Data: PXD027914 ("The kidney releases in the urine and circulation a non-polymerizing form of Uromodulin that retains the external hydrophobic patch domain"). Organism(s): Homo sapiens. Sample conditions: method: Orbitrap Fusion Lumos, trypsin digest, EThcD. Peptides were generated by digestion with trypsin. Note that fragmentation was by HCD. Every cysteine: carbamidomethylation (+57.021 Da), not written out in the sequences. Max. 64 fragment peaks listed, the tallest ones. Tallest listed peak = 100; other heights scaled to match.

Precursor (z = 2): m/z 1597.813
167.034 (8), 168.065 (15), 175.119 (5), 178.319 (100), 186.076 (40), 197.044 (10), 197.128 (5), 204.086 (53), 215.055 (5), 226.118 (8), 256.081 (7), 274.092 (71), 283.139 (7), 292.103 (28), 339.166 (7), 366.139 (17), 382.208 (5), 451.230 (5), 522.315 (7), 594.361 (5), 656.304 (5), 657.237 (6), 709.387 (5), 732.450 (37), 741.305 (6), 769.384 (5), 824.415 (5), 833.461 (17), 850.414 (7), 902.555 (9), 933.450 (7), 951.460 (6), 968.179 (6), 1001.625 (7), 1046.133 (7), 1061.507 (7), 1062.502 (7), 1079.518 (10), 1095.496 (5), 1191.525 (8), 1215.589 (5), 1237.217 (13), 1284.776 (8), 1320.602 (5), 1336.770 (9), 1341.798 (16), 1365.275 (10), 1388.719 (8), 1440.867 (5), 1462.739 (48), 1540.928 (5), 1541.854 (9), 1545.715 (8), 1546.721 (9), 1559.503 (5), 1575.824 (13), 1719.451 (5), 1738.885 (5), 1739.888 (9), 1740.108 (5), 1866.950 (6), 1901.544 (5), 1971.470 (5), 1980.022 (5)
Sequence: EYPGQVLVDDVLQYLPFQAADGQVQVFR (90%)
Modified residues: none
Formula: C147H220N36O44
Calculated monoisotopic mass: 3193.6084 Da
Intensity explained: 16%
Cleavages seen: 7 of 27
Protein: IgGFc-binding protein (FCGBP, Q9Y6R7)
Position in protein: 937-964
Measured neutral mass: 3193.611 Da
Residues the ladder does not order: E1-V11, P16-D21, G22-F27
Fragment assignments: 175.12 (y1+), 656.30 (b6-H2O+), 769.38 (b7-H2O+), 833.46 (y7+), 1215.59 (b11+), 1462.74 (y13+), 1575.82 (y14+), 1738.89 (y15+), 1739.89 (y15+ iso1), 1866.95 (y16+), 1980.02 (y17+)